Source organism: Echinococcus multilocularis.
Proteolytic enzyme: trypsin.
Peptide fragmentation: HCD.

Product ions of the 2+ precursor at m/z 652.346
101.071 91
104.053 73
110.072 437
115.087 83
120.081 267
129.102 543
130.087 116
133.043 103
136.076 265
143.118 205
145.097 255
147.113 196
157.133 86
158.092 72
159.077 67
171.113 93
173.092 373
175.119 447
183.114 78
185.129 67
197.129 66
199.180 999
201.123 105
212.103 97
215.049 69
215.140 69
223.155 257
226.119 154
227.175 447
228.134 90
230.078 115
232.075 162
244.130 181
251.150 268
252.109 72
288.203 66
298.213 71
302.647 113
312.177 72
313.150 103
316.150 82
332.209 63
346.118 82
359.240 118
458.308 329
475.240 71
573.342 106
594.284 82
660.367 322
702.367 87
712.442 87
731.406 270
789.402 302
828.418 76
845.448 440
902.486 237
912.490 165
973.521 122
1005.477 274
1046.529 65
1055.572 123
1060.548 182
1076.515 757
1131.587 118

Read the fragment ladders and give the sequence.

The precursor m/z of 652.346 at charge 2+ translates to a neutral mass of 1302.677 Da.

With water plus a proton (19.018) as the starting point, the y ladder from the C-terminus reads:
y1 175.119: +156.101 = R
y2 312.177: +137.058 = H
y3 475.240: +163.063 = Y
y5 702.367: +227.127 = tentatively A + R, or L/I + N, or Q + V, order unknown
y6 789.402: +87.035 = S
y7 902.486: +113.084 = L/I
y8 973.521: +71.035 = A
y9 1060.548: +87.027 = S
y10 1131.587: +71.039 = A
Remaining mass between the last y ion and MH+: 172.10 = tentatively A + T, order unknown

b-ion ladder, read starting at the N-terminus, from a single proton (1.007):
b2 173.092: +172.085 = tentatively A + T, order unknown
b3 244.130: +71.038 = A

The steps fix (172.085 Da)ASALS(227.127 Da)YHR, where a mass stands for residues that they leave open. Each L may be isoleucine.

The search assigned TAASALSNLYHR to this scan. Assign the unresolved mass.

Gap 172.085 -> TA (172.085)
Gap 227.127 -> NL (227.127)
The peptide's calculated mass is 1302.668 Da.

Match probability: 90%
Assigned peaks:
imm H: 110.072
imm Y: 136.076
a2: 145.097
y1-NH3: 158.092
b2: 173.092
y1: 175.119
b3-H2O: 226.119
b3: 244.130
y2: 312.177
b4-H2O: 313.150
y3: 475.240
y5: 702.367
y6: 789.402
y7: 902.486
y8: 973.521
y9: 1060.548
y10: 1131.587
Apparently also in the isolation window: LIAC[Carbamidomethyl]NASDVALR/2 at m/z 651.85, with b2 227.175, y2 288.203, b3 298.213, y3 359.240, y4 458.308, y6 660.367, y7 731.406, y8 845.448, y9 1005.477, y10 1076.515